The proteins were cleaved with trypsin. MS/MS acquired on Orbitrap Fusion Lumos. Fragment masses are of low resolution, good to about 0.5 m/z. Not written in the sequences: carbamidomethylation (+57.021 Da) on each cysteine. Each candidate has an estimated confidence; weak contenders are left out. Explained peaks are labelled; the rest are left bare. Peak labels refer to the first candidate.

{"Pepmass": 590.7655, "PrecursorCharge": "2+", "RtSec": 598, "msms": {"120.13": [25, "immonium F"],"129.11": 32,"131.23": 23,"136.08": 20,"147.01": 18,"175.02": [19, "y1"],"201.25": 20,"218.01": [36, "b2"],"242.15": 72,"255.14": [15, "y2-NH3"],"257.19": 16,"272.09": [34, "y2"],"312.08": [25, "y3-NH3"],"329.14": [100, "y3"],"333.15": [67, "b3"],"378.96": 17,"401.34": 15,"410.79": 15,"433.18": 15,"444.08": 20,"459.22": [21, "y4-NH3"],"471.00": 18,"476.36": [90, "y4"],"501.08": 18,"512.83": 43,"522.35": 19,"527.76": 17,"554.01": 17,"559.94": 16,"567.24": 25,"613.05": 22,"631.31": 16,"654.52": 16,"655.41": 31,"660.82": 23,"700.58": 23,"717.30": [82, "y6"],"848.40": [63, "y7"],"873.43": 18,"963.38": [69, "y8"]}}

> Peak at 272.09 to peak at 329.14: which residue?
The observed gap, 57.05, agrees with the residue mass of glycine (G), 57.02.

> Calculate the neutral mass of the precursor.
Using (m/z − 1.00728) × 2, the mass is 1179.516 Da.

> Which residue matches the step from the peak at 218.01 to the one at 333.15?
The gap amounts to 115.14; the matching residue is aspartate (D) at residue mass 115.03.

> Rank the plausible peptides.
{"GCDMQLFGPR": "99%"}